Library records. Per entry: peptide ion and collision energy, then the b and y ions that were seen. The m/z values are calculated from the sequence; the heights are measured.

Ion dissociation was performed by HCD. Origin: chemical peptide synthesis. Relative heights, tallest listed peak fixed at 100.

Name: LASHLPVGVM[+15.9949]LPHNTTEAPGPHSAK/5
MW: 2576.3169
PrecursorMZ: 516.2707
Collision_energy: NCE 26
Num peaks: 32
147.113 4 y1
185.128 11 b2
261.655 3 b5++
270.150 3 y5++
310.182 11 b6++
347.188 100 y7++
382.706 21 y8++
409.219 43 b4
437.761 4 b9++
519.599 4 y15+++
522.303 40 b5
539.294 13 y5
568.611 14 y16+++
596.315 20 y6
601.633 10 y17+++
619.356 11 b6
620.640 25 y18+++
653.663 16 y19+++
673.826 12 y13++
686.014 63 y20+++
693.368 96 y7
722.352 36 y14++
723.709 4 y21+++
764.405 21 y8
775.446 6 b8
778.894 12 y15++
852.412 37 y16++
893.448 5 y9
907.467 6 b17++
930.457 28 y18++
979.991 4 y19++
994.495 4 y10

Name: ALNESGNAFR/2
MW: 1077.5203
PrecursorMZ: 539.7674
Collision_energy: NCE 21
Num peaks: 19
175.119 7 y1
185.128 50 b2
299.171 23 b3
322.187 11 y2
390.685 1 y7++
393.224 6 y3
428.214 25 b4
447.707 94 y8++
504.249 20 y9++
507.267 7 y4
515.246 11 b5
564.289 44 y5
572.267 1 b6
651.321 87 y6
686.310 2 b7
757.348 3 b8
780.363 40 y7
894.406 100 y8
904.416 2 b9

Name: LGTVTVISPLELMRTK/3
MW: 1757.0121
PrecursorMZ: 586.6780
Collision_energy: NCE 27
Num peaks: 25
147.113 2 y1
171.113 6 b2
248.160 1 y2
272.160 9 b3
371.229 2 b4
404.262 1 y3
472.277 1 b5
494.286 9 y8++
535.302 2 y4
537.802 11 y9++
571.345 2 b6
594.344 25 y10++
643.879 21 y11++
648.386 3 y5
694.403 100 y12++
743.937 22 y13++
777.429 5 y6
794.461 12 y14++
822.971 26 y15++
890.513 1 y7
987.566 9 y8
1074.598 7 y9
1187.682 6 y10
1286.750 1 y11
1387.798 1 y12

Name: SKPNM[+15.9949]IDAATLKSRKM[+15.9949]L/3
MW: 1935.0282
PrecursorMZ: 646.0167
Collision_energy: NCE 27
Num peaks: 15
216.134 32 b2
389.734 2 y6++
446.276 2 y7++
496.800 2 y8++
567.837 8 y10++
625.350 14 y11++
650.365 9 y5
681.892 4 y12++
755.410 5 y13++
778.460 7 y6
802.376 2 b7
812.431 4 y14++
829.456 38 b15++
860.958 100 y15++
1045.498 3 b10

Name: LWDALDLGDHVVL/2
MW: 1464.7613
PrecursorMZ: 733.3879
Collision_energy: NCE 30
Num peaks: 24
132.102 13 y1
231.170 13 y2
300.171 100 b2
415.198 81 b3
467.298 15 y4
486.235 37 b4
568.772 16 b10++
582.325 4 y5
599.319 9 b5
618.306 5 b11++
639.346 22 y6
676.846 3 y12++
714.346 8 b6
752.430 27 y7
827.430 3 b7
867.457 44 y8
980.541 33 y9
999.478 2 b9
1051.578 30 y10
1136.537 7 b10
1166.605 93 y11
1235.605 8 b11
1334.674 4 b12
1352.684 11 y12

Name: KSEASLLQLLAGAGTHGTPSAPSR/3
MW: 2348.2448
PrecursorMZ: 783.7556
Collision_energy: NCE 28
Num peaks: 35
175.119 10 y1
216.134 69 b2
359.204 16 y3
455.230 23 y9++
503.246 16 b5
505.754 5 y10++
534.265 12 y11++
569.784 11 y12++
598.294 33 y13++
614.326 45 y6
616.330 37 b6
633.813 36 y14++
690.355 42 y15++
715.373 10 y7
729.414 29 b7
746.897 44 y16++
772.395 48 y8
789.436 10 b16++
810.926 61 y17++
817.947 6 b17++
857.473 19 b8
867.468 74 y18++
868.471 53 b18++
909.454 13 y9
924.010 46 y19++
960.513 16 b20++
970.557 16 b9
1010.501 6 y10
1067.566 100 y22++
1083.641 6 b10
1138.560 6 y12
1154.678 7 b11
1195.581 19 y13
1266.619 13 y14
1379.703 11 y15

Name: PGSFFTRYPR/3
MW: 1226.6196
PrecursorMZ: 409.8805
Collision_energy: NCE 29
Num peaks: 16
155.081 3 b2
175.119 4 y1
242.114 1 b3
272.172 3 y2
346.696 1 y5++
389.182 1 b4
420.230 3 y6++
435.235 3 y3
478.735 1 b8++
493.764 5 y7++
537.280 19 y8++
565.791 100 y9++
591.336 1 y4
692.384 1 y5
839.452 1 y6
956.462 1 b8

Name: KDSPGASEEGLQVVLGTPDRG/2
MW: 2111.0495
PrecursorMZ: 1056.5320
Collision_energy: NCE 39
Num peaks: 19
232.140 100 y2
244.129 33 b2
331.161 33 b3
428.214 4 b4
444.220 70 y4
485.235 6 b5
545.268 16 y5
556.273 10 b6
602.289 66 y6
715.373 70 y7
814.442 57 y8
913.510 39 y9
958.411 5 b10
1041.569 33 y10
1071.495 5 b11
1154.653 15 y11
1199.554 5 b12
1211.674 47 y12
1340.717 19 y13

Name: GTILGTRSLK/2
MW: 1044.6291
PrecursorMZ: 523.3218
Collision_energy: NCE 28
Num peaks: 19
147.113 11 y1
159.076 6 b2
260.197 2 y2
272.160 19 b3
331.203 1 y6++
347.229 2 y3
385.245 5 b4
387.745 22 y7++
444.287 35 y8++
450.269 1 b9++
494.811 6 y9++
503.330 3 y4
604.378 10 y5
661.399 100 y6
699.415 2 b7
774.483 69 y7
786.447 5 b8
887.567 12 y8
899.531 14 b9

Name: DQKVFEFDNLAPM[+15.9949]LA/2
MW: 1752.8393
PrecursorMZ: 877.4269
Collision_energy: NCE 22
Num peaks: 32
203.139 2 y2
244.093 1 b2
350.174 2 y3
372.188 2 b3
447.227 100 y4
471.256 6 b4
518.264 15 y5
562.256 1 b9++
618.325 5 b5
618.798 1 b10++
631.348 1 y6
654.317 1 b11++
702.843 1 b12++
745.391 2 y7
747.367 5 b6
755.884 1 y13++
776.361 6 b13++
819.913 1 y14++
832.903 6 b14++
860.418 2 y8
894.436 5 b7
1007.487 3 y9
1009.463 3 b8
1123.505 1 b9
1136.529 2 y10
1236.589 7 b10
1283.598 2 y11
1307.627 36 b11
1382.666 1 y12
1404.679 1 b12
1510.761 1 y13
1551.715 1 b13

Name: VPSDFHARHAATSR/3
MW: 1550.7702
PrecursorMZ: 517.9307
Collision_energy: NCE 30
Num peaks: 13
175.119 2 y1
197.128 7 b2
399.720 2 y7++
434.236 3 y4
435.239 5 y8++
503.768 12 y9++
505.273 5 y5
577.302 31 y10++
634.816 21 y11++
642.332 7 y6
678.332 100 y12++
683.315 8 b6
726.858 77 y13++

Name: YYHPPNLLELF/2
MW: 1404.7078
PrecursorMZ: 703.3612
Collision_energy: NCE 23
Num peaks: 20
166.086 26 y1
279.170 50 y2
327.134 1 b2
408.213 9 y3
443.216 4 b7++
464.193 6 b3
499.758 10 b8++
521.297 2 y4
561.246 1 b4
564.280 59 b9++
620.822 55 b10++
621.830 1 y10++
634.381 1 y5
772.341 3 b6
885.425 15 b7
942.529 5 y8
998.509 33 b8
1079.588 2 y9
1127.552 100 b9
1240.636 21 b10

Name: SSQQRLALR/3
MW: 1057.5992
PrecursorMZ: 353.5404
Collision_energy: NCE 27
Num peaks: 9
175.071 10 b2
175.119 33 y1
288.203 7 y2
314.716 10 y5++
359.240 11 y3
378.746 37 y6++
442.775 90 y7++
472.324 5 y4
486.291 100 y8++

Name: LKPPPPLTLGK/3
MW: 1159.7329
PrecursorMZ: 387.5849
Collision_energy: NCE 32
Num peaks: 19
147.113 30 y1
204.134 100 y2
218.650 34 b4++
242.186 13 b2
267.176 60 b5++
314.705 7 y6++
315.702 18 b6++
317.218 55 y3
339.239 21 b3
363.231 29 y7++
372.244 11 b7++
411.758 51 y8++
418.266 83 y4
436.292 49 b4
531.350 43 y5
533.345 13 b5
628.403 85 y6
725.456 42 y7
822.508 43 y8